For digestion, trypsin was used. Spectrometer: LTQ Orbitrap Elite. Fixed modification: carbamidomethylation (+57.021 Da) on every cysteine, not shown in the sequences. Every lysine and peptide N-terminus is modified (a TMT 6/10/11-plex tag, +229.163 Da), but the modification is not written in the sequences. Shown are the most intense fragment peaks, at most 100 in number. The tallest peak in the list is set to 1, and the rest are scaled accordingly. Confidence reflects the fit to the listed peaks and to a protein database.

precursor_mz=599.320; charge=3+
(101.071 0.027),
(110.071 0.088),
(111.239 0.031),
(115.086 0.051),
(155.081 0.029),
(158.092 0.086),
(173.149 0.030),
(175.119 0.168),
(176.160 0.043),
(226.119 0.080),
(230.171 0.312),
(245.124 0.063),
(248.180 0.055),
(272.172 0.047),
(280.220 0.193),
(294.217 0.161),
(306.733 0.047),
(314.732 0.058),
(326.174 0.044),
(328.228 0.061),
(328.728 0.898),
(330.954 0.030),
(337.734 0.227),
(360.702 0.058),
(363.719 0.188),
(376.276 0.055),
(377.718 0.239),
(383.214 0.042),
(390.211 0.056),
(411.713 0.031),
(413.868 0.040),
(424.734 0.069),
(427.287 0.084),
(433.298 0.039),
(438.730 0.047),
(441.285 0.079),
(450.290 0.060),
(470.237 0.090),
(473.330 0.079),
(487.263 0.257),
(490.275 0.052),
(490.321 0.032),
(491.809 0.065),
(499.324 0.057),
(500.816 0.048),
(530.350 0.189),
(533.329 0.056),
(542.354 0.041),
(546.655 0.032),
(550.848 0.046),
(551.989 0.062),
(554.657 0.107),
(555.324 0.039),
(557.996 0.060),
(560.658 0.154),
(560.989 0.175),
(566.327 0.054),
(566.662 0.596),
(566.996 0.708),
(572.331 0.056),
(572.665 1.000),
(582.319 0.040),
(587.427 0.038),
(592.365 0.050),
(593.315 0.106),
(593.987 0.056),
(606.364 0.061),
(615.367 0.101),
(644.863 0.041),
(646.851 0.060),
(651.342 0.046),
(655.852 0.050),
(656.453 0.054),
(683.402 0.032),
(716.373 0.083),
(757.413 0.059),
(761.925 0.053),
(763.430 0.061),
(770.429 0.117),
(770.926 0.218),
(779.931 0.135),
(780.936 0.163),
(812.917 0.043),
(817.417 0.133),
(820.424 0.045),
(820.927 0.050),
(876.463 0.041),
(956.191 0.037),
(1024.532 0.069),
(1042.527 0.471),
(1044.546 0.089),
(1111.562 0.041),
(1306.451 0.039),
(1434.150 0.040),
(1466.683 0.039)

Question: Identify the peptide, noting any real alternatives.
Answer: KS(ph)PQTTQPGASR
Assignment confidence: near certain, 99%

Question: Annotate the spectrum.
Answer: 328.728 (b2-98^2+), 566.996 (precursor-98^3+ isotope), 566.662 (precursor-98^3+), 1042.527 (y10), 230.171 (cleaved tag), 487.263 (y5), 377.718 (b2^2+), 175.119 (y1), 294.217 (b1^2+), 817.417 (y8), 593.315 (precursor-18^3+), 470.237 (y5-17), 158.092 (y1-17), 716.373 (y7), 226.119 (int. PGA), 441.285 (b4-98^2+), 1024.532 (y10-18), 491.809 (b5-98^2+), 245.124 (y2-17), 606.364 (b7-98^2+), 390.211 (y4), 656.453 (b2-98), 490.275 (b4^2+), 1111.562 (y11-98), 582.319 (b6-18^2+), 587.427 (b1), 683.402 (b9-98^2+), 101.071 (imm Q)